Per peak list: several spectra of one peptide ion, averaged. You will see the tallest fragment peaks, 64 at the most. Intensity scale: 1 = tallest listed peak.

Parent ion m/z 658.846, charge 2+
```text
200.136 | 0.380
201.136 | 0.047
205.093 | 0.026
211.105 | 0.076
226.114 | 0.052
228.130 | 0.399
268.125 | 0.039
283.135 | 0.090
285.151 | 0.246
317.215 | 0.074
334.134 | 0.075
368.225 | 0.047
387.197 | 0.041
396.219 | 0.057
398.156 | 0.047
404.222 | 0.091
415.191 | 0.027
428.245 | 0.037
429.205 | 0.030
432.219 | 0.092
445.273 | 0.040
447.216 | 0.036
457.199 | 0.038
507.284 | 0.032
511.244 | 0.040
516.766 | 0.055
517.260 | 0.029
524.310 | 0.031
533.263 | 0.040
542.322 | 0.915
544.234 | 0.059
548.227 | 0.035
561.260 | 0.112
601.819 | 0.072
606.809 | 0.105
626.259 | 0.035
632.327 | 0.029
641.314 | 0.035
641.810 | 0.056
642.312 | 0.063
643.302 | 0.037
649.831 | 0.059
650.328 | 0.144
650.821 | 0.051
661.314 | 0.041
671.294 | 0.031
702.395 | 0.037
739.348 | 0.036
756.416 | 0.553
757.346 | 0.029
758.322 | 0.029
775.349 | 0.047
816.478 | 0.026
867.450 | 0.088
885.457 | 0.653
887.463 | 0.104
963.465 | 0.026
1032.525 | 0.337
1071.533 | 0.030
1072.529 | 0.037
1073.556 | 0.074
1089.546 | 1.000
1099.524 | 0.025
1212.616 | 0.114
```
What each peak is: 317.215 (y3+); 445.273 (y4+); 542.322 (y5+); 756.416 (y7+); 885.457 (y8+); 1032.525 (y9+); 516.766 (y9++); 1089.546 (y10+); 601.819 (y11++); 228.130 (b2+); 285.151 (b3+); 432.219 (b4+); 561.260 (b5+); 775.349 (b7+); 428.245 (y4-NH3+); 867.450 (y8-H2O+); 1071.533 (y10-H2O+); 211.105 (b2-NH3+); 268.125 (b3-NH3+); 415.191 (b4-NH3+); 544.234 (b5-NH3+); 642.312 (b6-H2O+); 643.302 (b6-NH3+); 757.346 (b7-H2O+); 758.322 (b7-NH3+); 200.136 (a2+); 404.222 (a4+); 533.263 (a5+); 649.831 (precursor-H2O++); 650.328 (precursor-NH3++); 205.093 (internal GF); 226.114 (internal PQ); 283.135 (internal PQG); 334.134 (internal GFE); 396.219 (internal PQGI); 398.156 (internal DPQG); 447.216 (internal LGFE); 201.136 (a2+ iso1); 517.260 (y9++ iso1); 650.821 (precursor-NH3++ iso1); 1072.529 (y10-H2O+ iso1)
Proposed sequence: NLGFEVDPQGIK
Confidence in the match: almost certain
Explained intensity: 86%
Bond coverage: 8 of 11
Residues whose order the peaks leave open: V6-D7, G10-K12

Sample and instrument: The sample comes from Zea mays. Tandem mass spectra were obtained by CID.